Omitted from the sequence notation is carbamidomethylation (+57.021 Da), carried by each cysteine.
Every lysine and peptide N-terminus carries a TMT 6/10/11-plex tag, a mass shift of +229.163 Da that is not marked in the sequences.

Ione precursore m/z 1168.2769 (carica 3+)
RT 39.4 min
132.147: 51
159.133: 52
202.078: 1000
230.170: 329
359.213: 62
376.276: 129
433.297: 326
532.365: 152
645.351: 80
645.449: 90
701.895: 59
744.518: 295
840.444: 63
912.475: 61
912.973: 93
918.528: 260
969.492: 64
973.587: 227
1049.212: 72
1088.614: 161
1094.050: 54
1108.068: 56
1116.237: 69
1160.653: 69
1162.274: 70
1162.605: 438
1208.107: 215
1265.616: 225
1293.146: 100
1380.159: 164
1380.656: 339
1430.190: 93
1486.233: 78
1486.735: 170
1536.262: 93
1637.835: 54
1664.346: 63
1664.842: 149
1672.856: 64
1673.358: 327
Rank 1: EKSDLEEIYNGSLNNLDDNDVLVGK + a sodium ion in place of a proton (+21.982 Da) (site open) (90%)
Neutral mass: 3501.809 Da
Peak annotations: 1162.605 [p-NH3(3+)], 1380.656 [b20(2+) 13C], 230.170 [whole tag], 433.297 [y2], 744.518 [y5], 918.528 [b4], 973.587 [y7], 1265.616 [b18(2+)], 1208.107 [b17(2+)], 1486.735 [b22(2+) 13C], 1380.159 [b20(2+)], 1088.614 [y8], 532.365 [y3], 376.276 [y1], 1293.146 [y21(2+)], 912.973 [b12(2+) 13C], 645.449 [y4], 645.351 [b7(2+)], 1486.233 [b22(2+)], 1162.274 [p-H2O(3+)], 1160.653 [b6], 969.492 [y16(2+)], 840.444 [b10(2+)], 359.213 [b1], 912.475 [b12(2+)], 701.895 [b8(2+)]

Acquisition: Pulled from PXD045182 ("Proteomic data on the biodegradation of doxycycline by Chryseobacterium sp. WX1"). The sample originates from Chryseobacterium sp. P567. Conditions of this sample: strain: WX1; material: cells; time: 24 h; medium: doxycycline degradation medium. Digestion protease: trypsin. Spectra from Orbitrap Exploris 480, fragmentation method HCD.